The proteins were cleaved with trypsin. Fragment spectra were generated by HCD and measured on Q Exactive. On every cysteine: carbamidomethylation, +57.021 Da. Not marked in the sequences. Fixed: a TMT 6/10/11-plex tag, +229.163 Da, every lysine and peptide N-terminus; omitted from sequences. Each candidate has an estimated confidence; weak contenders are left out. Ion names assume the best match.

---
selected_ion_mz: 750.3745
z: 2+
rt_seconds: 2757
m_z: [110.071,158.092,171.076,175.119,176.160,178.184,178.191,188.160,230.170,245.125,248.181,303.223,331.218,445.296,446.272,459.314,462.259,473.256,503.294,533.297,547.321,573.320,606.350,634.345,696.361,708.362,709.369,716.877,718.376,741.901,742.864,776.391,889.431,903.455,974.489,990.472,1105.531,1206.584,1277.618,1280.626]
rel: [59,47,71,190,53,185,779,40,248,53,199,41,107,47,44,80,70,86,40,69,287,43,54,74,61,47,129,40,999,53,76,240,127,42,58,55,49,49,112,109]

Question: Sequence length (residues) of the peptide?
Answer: A total of 12 residues.

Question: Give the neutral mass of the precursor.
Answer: It is 1498.734 Da, since (m/z − 1.00728) × 2 gives that value.

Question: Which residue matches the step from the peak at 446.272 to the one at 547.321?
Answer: The difference is 101.049, which corresponds to threonine (T), residue mass 101.048.

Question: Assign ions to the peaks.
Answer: y(1) +R at 175.12; y(4) +LAS at 446.27; y(5) +T at 547.32; b(1) +T at 331.22; b(2) +M at 462.26; b(3) +A at 533.30; b(4) +T at 634.35; y(1)-NH3 at 158.09; y(2)-NH3 at 245.13; y(9)-CH4SO at 903.46; y(10)-CH4SO at 974.49; y(11)-CH4SO at 1105.53; b(7)-CH4SO at 889.43; b(8)-CH4SO at 990.47; a(1) at 303.22; a(4) at 606.35; p-CH4SO^2+ at 718.38; tag ion at 230.17

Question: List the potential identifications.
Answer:
  TMATM(+15.99)GDTLASR: 99%